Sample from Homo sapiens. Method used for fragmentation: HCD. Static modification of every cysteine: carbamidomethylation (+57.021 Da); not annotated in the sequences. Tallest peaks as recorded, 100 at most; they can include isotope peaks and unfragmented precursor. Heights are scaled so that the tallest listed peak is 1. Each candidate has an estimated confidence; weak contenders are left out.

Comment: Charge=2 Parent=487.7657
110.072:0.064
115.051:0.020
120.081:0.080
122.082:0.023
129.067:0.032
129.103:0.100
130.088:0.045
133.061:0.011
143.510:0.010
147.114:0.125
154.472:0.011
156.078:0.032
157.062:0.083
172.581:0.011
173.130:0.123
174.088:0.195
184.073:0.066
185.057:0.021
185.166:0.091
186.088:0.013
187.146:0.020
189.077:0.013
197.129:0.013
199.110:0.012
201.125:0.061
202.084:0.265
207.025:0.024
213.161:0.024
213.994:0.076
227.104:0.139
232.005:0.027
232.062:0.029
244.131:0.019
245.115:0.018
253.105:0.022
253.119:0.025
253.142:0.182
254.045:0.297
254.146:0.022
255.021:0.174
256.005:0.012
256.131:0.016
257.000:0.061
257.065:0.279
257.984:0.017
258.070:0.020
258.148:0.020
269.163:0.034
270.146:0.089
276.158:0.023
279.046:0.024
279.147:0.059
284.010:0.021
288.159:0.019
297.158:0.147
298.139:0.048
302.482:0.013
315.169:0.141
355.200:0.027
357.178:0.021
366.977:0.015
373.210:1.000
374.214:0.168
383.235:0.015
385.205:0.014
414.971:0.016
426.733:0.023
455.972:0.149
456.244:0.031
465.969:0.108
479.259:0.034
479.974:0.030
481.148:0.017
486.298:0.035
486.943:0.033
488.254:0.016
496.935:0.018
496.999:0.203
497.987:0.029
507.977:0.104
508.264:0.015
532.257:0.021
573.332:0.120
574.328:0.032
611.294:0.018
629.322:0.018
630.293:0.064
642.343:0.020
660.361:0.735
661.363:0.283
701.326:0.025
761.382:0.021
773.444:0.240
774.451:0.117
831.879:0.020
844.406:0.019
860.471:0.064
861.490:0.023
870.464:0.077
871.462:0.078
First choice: NSISSIPEK [0.99]
Modified residues: none
Molecular formula: C41H71N11O16
Calculated mass: 973.5080 Da
Mass error: +9.0 ppm
Bonds covered: 7 of 8
From protein: Osteomodulin (OMD, Q99983)
Protein positions: 243-251
Neutral mass: 973.517 Da
Fragment ions:
y1+	147.114
y2+	276.158
y3+	373.210
y5+	573.332
y6+	660.361
y7+	773.444
y8+	860.471
b2+	202.084
b3+	315.169
y1-H2O+	129.103
y1-NH3+	130.088
y2-H2O+	258.148
y3-H2O+	355.200
b2-H2O+	184.073
b2-NH3+	185.057
b3-H2O+	297.158
b3-NH3+	298.139
a2+	174.088
internal-SI-CO	173.130
internal-PE-CO	199.110
internal-SI	201.125
internal-PE	227.104
internal-SIS-H2O	270.146
internal-SIS	288.159
y3+ iso1	374.214
y6+ iso1	661.363
y7+ iso1	774.451